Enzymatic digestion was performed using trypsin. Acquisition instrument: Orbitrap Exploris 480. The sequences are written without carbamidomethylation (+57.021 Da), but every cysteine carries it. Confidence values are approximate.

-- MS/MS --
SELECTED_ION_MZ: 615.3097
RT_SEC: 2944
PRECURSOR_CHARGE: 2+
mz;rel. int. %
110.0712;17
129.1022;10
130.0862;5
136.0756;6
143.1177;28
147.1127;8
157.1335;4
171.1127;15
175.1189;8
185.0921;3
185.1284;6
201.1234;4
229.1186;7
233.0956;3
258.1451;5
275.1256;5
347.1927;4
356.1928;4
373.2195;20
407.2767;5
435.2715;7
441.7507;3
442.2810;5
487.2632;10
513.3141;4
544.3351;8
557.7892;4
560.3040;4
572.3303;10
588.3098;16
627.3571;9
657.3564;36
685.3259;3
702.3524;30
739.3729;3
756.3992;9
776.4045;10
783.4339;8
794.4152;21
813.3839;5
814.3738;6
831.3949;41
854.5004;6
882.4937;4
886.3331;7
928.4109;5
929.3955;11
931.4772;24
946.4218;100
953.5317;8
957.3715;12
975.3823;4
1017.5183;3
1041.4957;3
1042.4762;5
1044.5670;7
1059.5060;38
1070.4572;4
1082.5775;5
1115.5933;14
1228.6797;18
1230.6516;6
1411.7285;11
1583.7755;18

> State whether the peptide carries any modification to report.
No reportable modification.

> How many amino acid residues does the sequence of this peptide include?
11 amino acid residues.

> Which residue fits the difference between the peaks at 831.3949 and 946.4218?
With a residue mass of 115.0269, aspartate (D) matches the gap of 115.0269.

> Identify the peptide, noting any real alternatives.
1. GLLDENTNPTR (0.99)

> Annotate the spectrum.
* 175.1189 = y1
* 373.2195 = y3
* 487.2632 = y4
* 588.3098 = y5
* 702.3524 = y6
* 831.3949 = y7
* 946.4218 = y8
* 1059.5060 = y9
* 171.1127 = b2
* 356.1928 = y3-NH3
* 685.3259 = y6-NH3
* 813.3839 = y7-H2O
* 814.3738 = y7-NH3
* 928.4109 = y8-H2O
* 929.3955 = y8-NH3
* 1041.4957 = y9-H2O
* 1042.4762 = y9-NH3
* 143.1177 = a2
* 201.1234 = int(LD-CO)
* 229.1186 = int(LD)
Probably mixed in: EMGDGREEAIENAGPIR [z=3] - y5 513.3141, y6 627.3571, y7 756.3992, b9 975.3823, y13 1411.7285, y15 1583.7755